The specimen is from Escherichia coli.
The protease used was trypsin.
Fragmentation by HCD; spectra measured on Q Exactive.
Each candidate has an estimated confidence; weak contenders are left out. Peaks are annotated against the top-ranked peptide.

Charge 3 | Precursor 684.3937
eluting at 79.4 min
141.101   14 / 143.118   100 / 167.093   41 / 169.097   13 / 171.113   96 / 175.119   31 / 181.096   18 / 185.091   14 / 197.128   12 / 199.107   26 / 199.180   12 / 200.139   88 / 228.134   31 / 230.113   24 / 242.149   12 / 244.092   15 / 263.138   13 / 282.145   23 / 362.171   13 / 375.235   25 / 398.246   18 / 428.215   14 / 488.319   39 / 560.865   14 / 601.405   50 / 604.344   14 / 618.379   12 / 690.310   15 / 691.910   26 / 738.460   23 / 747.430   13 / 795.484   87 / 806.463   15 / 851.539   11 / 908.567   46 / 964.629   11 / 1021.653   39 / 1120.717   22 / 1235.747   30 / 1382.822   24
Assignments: 175.119 y1; 375.235 y3; 488.319 y4; 601.405 y5; 795.484 y6; 398.246 y6^2; 908.567 y7; 1021.653 y8; 1120.717 y9; 560.865 y9^2; 1235.747 y10; 618.379 y10^2; 1382.822 y11; 691.910 y11^2; 806.463 y13^2; 171.113 b2; 242.149 b3; 747.430 y12-NH3^2; 143.118 a2; 141.101 int(AP-CO); 169.097 int(AP); 181.096 int(PT-H2O); 199.107 int(PT); 230.113 int(TQ); 362.171 int(FDV); 428.215 int(PTTQ); 690.310 int(PTTQFD)
Proposed sequence: GLAPTTQFDVLIH(cam)ILSLR
Match probability: 0.90
Other possibilities: none in contention
Modified residues: carbamidomethylation on H13 | Chemical formula: C94H155N25O26 | Theoretical neutral mass: 2050.1575 Da | Precursor error: +0.9 ppm | Observed mass: 2050.159 Da | Order not fixed by the main ion series: G1-L2, P4-T5, T6-Q7, S16-L17